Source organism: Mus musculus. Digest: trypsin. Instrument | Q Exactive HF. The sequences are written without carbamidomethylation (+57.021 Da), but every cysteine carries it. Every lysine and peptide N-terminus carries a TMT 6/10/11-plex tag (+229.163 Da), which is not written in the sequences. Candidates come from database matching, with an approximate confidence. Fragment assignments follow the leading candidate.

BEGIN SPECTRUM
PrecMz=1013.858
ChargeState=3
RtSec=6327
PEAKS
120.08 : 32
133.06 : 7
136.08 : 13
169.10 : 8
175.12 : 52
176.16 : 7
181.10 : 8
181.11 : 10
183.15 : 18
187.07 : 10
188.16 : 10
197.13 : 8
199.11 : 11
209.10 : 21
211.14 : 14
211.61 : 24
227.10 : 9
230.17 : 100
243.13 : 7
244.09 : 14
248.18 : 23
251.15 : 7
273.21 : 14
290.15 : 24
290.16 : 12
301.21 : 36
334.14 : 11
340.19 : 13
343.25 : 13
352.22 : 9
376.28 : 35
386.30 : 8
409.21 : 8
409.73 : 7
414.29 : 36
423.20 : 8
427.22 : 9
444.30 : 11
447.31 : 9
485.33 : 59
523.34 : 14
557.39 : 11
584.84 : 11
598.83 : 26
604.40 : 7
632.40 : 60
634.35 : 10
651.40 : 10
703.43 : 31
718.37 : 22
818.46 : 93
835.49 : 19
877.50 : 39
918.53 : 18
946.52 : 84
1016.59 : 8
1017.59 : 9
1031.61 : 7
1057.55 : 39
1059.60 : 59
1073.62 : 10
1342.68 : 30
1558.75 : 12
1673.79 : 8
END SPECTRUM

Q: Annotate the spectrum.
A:
F immonium: 120.08
y1: 175.12
internal-HA-CO: 181.11
internal-PL-CO: 183.15
internal-AD: 187.07
internal-EP-CO: 199.11
internal-HA: 209.10
internal-PL: 211.14
internal-EP: 227.10
whole tag: 230.17
internal-LE: 243.13
internal-DQ: 244.09
internal-LH: 251.15
a1: 273.21
y2: 290.15
b1: 301.21
internal-FAD: 334.14
internal-EPL: 340.19
a2: 386.30
b2: 414.29
internal-HAVD: 423.20
internal-PLES: 427.22
b3: 485.33
b9²⁺: 598.83
a4: 604.40
b4: 632.40
b10²⁺: 634.35
b5: 703.43
y6: 718.37
b6: 818.46
a7: 918.53
b7: 946.52
a8: 1031.61
y9: 1057.55
b8: 1059.60
y12: 1342.68
y14: 1558.75
y15: 1673.79

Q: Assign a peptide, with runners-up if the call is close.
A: AIAFADQLHAVDTDGVEPLESVLEDR
Confidence: 0.99

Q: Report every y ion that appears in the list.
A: y1, y2, y6, y9, y12, y14 and y15.

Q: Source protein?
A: Glutamyl-tRNA(Gln) amidotransferase subunit C, mitochondrial (Gatc, Q8CBY0), residues 78 to 103.